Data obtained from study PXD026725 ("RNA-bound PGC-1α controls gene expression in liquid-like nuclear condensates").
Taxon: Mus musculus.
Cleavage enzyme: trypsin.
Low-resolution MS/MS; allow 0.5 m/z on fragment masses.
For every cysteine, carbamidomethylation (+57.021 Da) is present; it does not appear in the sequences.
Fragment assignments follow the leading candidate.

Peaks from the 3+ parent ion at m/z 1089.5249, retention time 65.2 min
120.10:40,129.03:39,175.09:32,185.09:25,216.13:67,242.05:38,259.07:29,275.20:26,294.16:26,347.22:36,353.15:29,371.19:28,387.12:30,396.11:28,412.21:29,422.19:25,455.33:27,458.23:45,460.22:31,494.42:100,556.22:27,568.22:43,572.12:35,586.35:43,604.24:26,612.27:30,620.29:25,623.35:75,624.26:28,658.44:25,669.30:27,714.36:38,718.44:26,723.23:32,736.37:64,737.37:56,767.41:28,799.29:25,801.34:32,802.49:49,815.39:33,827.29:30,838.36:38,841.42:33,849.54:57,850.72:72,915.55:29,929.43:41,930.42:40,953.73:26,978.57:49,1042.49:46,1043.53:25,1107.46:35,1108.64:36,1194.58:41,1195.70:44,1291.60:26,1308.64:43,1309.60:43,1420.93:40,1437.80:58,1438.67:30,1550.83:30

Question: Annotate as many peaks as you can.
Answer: 175.09 y_1 +R, 347.22 y_3 +AT, 494.42 y_4 +F, 623.35 y_5 +E, 736.37 y_6 +L, 849.54 y_7 +L, 978.57 y_8 +E, 1107.46 y_9 +E, 1194.58 y_10 +S, 1308.64 y_11 +N, 1437.80 y_12 +E, 1550.83 y_13 +L, 216.13 b_2 +KS, 586.35 b_5 +QEL, 294.16 b_5^2, 714.36 b_6 +Q, 801.34 b_7 +S, 929.43 b_8 +Q, 1042.49 b_9 +L, 915.55 b_16^2, 259.07 y_2-17, 718.44 y_6-18, 1291.60 y_11-17, 620.29 b_11-18^2, 120.10 imm(F), 624.26 y_5 isotope, 1043.53 b_9 isotope, 1309.60 y_11 isotope, 1438.67 y_12 isotope

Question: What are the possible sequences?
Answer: {"KSQELQSQLSQCNNALENSEELLEFATR": "confident, 99%"}

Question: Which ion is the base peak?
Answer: It is y_4 at m/z 494.42: the last 4 residues (FATR), charge 1+.